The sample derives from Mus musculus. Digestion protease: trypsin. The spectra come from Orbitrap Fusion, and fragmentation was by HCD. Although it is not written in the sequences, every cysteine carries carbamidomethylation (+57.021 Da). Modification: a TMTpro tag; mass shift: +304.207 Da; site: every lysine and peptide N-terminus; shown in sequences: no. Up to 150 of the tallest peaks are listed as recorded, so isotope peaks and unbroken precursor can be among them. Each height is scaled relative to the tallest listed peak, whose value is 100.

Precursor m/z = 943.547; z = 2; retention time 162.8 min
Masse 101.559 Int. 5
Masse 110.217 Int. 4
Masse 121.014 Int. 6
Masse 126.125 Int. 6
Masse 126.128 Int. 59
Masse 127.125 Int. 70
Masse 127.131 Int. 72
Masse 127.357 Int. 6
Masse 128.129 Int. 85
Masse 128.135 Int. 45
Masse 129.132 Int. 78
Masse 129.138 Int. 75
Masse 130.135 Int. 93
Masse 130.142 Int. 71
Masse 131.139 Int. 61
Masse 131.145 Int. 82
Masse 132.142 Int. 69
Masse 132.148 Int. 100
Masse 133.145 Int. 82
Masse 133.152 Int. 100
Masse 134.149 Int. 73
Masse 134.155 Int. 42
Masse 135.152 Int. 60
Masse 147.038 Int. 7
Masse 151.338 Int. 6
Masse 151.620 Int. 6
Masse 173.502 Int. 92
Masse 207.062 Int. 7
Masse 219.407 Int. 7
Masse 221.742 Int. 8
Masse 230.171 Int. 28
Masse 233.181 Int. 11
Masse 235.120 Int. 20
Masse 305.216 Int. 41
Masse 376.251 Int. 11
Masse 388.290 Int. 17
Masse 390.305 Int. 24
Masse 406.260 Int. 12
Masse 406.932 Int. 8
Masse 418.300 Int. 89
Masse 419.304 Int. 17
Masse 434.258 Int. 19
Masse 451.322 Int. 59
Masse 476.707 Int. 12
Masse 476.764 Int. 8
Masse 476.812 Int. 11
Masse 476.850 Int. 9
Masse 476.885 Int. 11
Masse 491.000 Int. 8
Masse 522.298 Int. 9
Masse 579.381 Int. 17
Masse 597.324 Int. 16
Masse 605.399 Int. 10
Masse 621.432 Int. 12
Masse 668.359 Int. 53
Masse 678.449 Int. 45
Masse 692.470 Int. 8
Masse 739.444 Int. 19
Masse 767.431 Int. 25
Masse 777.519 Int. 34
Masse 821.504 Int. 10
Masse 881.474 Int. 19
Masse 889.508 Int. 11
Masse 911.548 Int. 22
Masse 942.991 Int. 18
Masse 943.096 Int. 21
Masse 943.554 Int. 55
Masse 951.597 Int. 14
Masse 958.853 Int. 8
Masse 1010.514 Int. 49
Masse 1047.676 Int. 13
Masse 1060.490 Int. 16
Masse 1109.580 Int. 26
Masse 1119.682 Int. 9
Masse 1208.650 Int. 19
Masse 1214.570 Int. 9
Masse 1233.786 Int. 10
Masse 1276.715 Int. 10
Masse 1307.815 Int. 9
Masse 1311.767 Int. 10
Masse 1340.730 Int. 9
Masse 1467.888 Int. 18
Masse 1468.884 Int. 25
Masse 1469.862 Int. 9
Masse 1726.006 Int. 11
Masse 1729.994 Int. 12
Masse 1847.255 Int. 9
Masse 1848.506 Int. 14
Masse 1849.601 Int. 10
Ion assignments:
- reporter, 126.125
- reporter, 126.128
- reporter, 127.125
- reporter, 127.131
- reporter, 128.129
- reporter, 128.135
- reporter, 129.132
- reporter, 129.138
- reporter, 130.135
- reporter, 130.142
- reporter, 131.139
- reporter, 131.145
- reporter, 132.142
- reporter, 132.148
- reporter, 133.145
- reporter, 133.152
- reporter, 134.149
- reporter, 134.155
- reporter, 135.152
- cleaved tag, 305.216
- a1, 406.260
- b1, 434.258
- y1, 451.322
- b2, 597.324
- y3, 621.432
- b3, 668.359
- y4, 678.449
- b4, 767.431
- y5, 777.519
- b5, 881.474
- p^2, 943.554
- b6, 1010.514
- b7, 1109.580
- y8, 1119.682
- b8, 1208.650
Assignment: EYAVNEVVGGIK
Confidence in the match: 99%
Mods: only the fixed ones
Molecular formula: C73[13C]14H142N16[15N]4O25
Monoisotopic mass: 1885.0806 Da
Explained intensity: 70%
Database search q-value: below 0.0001
Precursor neutral mass: 1885.079 Da
Likely co-fragmented peptide: LPHSVLLEIQK/2 at m/z 943.09, with y2 579.381, y3 692.470, b4 739.444, y4 821.504, b6 951.597, y6 1047.676, y8 1233.786, y10 1467.888